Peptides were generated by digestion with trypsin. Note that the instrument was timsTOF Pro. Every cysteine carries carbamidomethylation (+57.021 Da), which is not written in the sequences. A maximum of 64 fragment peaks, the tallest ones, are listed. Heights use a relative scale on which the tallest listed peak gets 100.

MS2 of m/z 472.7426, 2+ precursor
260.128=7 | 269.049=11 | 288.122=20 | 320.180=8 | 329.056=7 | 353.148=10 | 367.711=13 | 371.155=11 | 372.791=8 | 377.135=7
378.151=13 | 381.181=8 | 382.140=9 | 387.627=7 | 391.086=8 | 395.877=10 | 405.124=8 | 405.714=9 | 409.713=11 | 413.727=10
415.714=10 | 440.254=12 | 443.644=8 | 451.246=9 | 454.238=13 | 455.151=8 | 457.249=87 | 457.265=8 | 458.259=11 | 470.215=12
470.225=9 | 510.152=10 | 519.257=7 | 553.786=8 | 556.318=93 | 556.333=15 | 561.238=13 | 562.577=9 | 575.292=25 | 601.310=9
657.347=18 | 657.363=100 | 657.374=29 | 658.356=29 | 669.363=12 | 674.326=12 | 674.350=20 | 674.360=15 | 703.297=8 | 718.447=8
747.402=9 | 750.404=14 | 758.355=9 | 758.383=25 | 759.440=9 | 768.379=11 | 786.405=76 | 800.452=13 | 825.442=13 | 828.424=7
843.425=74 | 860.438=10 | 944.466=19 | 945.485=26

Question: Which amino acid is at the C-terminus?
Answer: A = alanine.

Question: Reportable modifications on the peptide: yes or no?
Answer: No modification to report.

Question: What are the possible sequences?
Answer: {"TGETVNRPA": "99%"}

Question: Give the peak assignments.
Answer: 320.180: y6-18^2 | 371.155: b4-18 | 457.249: y4 | 470.225: b5-18 | 556.318: y5 | 657.363: y6 | 786.405: y7 | 843.425: y8